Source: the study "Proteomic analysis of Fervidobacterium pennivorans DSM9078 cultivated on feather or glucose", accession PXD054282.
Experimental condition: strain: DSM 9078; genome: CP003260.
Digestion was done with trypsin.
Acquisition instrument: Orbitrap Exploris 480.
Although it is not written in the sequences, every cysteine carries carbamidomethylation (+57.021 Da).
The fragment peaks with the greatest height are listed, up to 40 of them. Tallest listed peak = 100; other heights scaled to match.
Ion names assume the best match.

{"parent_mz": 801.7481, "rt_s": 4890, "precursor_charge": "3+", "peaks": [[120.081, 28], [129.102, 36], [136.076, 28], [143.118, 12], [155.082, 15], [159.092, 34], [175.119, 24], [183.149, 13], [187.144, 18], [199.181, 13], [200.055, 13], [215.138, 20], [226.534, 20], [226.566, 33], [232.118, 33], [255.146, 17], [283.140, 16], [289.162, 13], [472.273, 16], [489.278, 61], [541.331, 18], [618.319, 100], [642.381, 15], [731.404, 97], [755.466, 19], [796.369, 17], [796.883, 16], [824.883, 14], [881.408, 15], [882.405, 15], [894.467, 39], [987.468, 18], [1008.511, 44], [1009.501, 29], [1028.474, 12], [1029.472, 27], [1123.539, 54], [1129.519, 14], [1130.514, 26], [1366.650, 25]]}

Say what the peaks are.
175.119 = y1 +R | 289.162 = y2 +N | 489.278 = y4 +SI | 618.319 = y5 +E | 731.404 = y6 +I | 894.467 = y7 +Y | 1008.511 = y8 +N | 1123.539 = y9 +D | 824.883 = y15^2 | 215.138 = b2 +LT | 472.273 = b4 +KE | 642.381 = b6 +LG | 755.466 = b7 +I | 187.144 = a2 | 155.082 = internal-GP | 283.140 = internal-GPGA | 136.076 = imm. Y | 159.092 = imm. W

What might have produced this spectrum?
1. LTKELGIGPGAGWDNYIESINR, 99%

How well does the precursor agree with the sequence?
Expected m/z 801.7483; deviation -0.2 ppm.